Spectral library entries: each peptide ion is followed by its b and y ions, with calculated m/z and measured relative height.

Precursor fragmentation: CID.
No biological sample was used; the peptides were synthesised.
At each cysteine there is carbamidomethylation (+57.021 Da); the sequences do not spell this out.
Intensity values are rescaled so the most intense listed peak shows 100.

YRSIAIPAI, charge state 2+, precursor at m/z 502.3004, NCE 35
300.192 ... 74 = y3
401.235 ... 7 = b7²⁺
413.276 ... 3 = y4
436.753 ... 17 = b8²⁺
484.313 ... 3 = y5
591.325 ... 3 = b5
704.409 ... 100 = b6
872.499 ... 6 = b8

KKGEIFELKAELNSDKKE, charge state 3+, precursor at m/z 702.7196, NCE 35
257.197 ... 5 = b2
276.155 ... 10 = y2
314.219 ... 1 = b3
404.250 ... 18 = y3
417.222 ... 1 = y7²⁺
443.261 ... 3 = b4
517.262 ... 5 = y9²⁺
519.277 ... 2 = y4
537.321 ... 6 = b9²⁺
556.345 ... 7 = b5
572.840 ... 6 = b10²⁺
581.309 ... 5 = y10²⁺
606.309 ... 5 = y5
637.851 ... 22 = y11²⁺
693.903 ... 3 = b12²⁺
720.352 ... 8 = y6
750.925 ... 7 = b13²⁺
775.907 ... 8 = y13²⁺
794.441 ... 5 = b14²⁺
832.456 ... 26 = b7
833.436 ... 23 = y7
851.954 ... 86 = b15²⁺
896.970 ... 3 = y15²⁺
916.002 ... 70 = b16²⁺
925.481 ... 100 = y16²⁺
945.540 ... 18 = b8
962.479 ... 9 = y8
980.049 ... 12 = b17²⁺
989.528 ... 96 = y17²⁺
1033.516 ... 17 = y9
1073.635 ... 5 = b9
1144.672 ... 1 = b10
1161.611 ... 3 = y10
1274.695 ... 2 = y11

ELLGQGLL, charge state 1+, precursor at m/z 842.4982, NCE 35
243.134 ... 1 = b2
356.218 ... 15 = b3
413.239 ... 7 = b4
430.266 ... 8 = y4
487.287 ... 26 = y5
541.298 ... 22 = b5
598.320 ... 20 = b6
600.372 ... 44 = y6
711.404 ... 100 = b7
713.456 ... 2 = y7

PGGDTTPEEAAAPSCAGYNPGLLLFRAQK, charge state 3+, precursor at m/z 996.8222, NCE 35
327.130 ... 4 = b4
502.310 ... 2 = y4
529.225 ... 4 = b6
571.856 ... 6 = y10²⁺
628.877 ... 3 = y11²⁺
649.378 ... 3 = y5
710.409 ... 2 = y12²⁺
738.920 ... 3 = y13²⁺
755.321 ... 3 = b8
762.462 ... 5 = y6
774.438 ... 1 = y14²⁺
854.454 ... 2 = y15²⁺
875.546 ... 5 = y7
884.363 ... 3 = b9
897.970 ... 2 = y16²⁺
946.496 ... 45 = y17²⁺
955.400 ... 3 = b10
982.015 ... 16 = y18²⁺
988.630 ... 2 = y8
1017.533 ... 11 = y19²⁺
1026.438 ... 5 = b11
1045.652 ... 2 = y9
1053.052 ... 12 = y20²⁺
1097.475 ... 13 = b12
1117.573 ... 7 = y21²⁺
1142.704 ... 12 = y10
1182.094 ... 2 = y22²⁺
1230.621 ... 100 = y23²⁺
1256.747 ... 4 = y11
1281.559 ... 16 = b14
1331.668 ... 13 = y25²⁺
1357.648 ... 1 = b27²⁺
1417.693 ... 2 = y27²⁺
1421.677 ... 3 = b28²⁺
1446.203 ... 4 = y28²⁺
1476.832 ... 2 = y13
1846.755 ... 1 = b19
1891.985 ... 2 = y17

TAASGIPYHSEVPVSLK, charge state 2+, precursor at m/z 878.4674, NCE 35
347.229 ... 3 = y3
388.183 ... 3 = b5
498.280 ... 3 = y9²⁺
501.267 ... 7 = b6
543.350 ... 18 = y5
628.338 ... 16 = y11²⁺
642.419 ... 4 = y6
684.880 ... 3 = y12²⁺
713.390 ... 8 = y13²⁺
756.906 ... 6 = y14²⁺
771.461 ... 2 = y7
792.425 ... 9 = y15²⁺
858.493 ... 9 = y8
898.442 ... 3 = b9
985.474 ... 1 = b10
995.552 ... 7 = y9
1114.516 ... 4 = b11
1158.615 ... 3 = y10
1213.585 ... 20 = b12
1255.668 ... 100 = y11
1368.752 ... 1 = y12
1409.706 ... 3 = b14
1425.774 ... 1 = y13
1609.822 ... 2 = b16

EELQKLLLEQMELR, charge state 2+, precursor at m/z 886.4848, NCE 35
288.203 ... 10 = y2
372.177 ... 3 = b3
417.246 ... 5 = y3
500.235 ... 5 = b4
548.286 ... 14 = y4
548.816 ... 2 = b9²⁺
628.330 ... 7 = b5
636.871 ... 10 = y10²⁺
676.345 ... 31 = y5
700.900 ... 10 = y11²⁺
741.414 ... 28 = b6
742.887 ... 10 = b12²⁺
757.442 ... 31 = y12²⁺
805.387 ... 64 = y6
821.963 ... 16 = y13²⁺
854.498 ... 45 = b7
918.471 ... 83 = y7
967.582 ... 21 = b8
1031.555 ... 100 = y8
1096.625 ... 10 = b9
1144.639 ... 91 = y9
1224.683 ... 3 = b10
1272.734 ... 31 = y10
1355.724 ... 3 = b11
1400.793 ... 3 = y11
1484.766 ... 7 = b12
1597.851 ... 3 = b13

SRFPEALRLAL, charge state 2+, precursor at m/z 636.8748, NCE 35
203.139 ... 2 = y2
244.140 ... 27 = b2
328.726 ... 2 = y6²⁺
344.674 ... 2 = b6²⁺
391.209 ... 15 = b3
393.248 ... 1 = y7²⁺
401.216 ... 8 = b7²⁺
441.774 ... 14 = y8²⁺
472.324 ... 7 = y4
479.267 ... 61 = b8²⁺
488.262 ... 4 = b4
515.308 ... 12 = y9²⁺
535.809 ... 17 = b9²⁺
571.327 ... 34 = b10²⁺
585.408 ... 15 = y5
593.359 ... 10 = y10²⁺
617.304 ... 46 = b5
656.445 ... 56 = y6
688.341 ... 18 = b6
785.488 ... 13 = y7
801.425 ... 15 = b7
882.541 ... 100 = y8
1029.609 ... 67 = y9

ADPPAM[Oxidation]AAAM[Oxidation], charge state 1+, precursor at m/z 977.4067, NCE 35
526.200 ... 1 = y5
599.249 ... 3 = b6
670.286 ... 6 = b7
741.324 ... 19 = b8
791.343 ... 100 = y8
812.361 ... 31 = b9

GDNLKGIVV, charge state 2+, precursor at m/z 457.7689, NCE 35
173.056 ... 2 = b2
217.155 ... 21 = y2
287.099 ... 2 = b3
349.695 ... 1 = b7²⁺
371.745 ... 9 = y7²⁺
387.260 ... 4 = y4
399.229 ... 36 = b8²⁺
400.183 ... 9 = b4
429.258 ... 2 = y8²⁺
515.355 ... 11 = y5
528.278 ... 5 = b5
628.439 ... 4 = y6
698.383 ... 41 = b7
742.482 ... 5 = y7
797.452 ... 100 = b8

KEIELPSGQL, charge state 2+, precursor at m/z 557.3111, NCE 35
258.145 ... 1 = b2
317.182 ... 1 = y3
371.229 ... 8 = b3
404.214 ... 2 = y4
427.735 ... 1 = b8²⁺
491.764 ... 31 = b9²⁺
500.271 ... 20 = b4
501.267 ... 96 = y5
613.356 ... 100 = b5
614.351 ... 41 = y6
710.408 ... 3 = b6
743.393 ... 4 = y7
797.440 ... 5 = b7
854.462 ... 3 = b8
856.477 ... 1 = y8
982.520 ... 8 = b9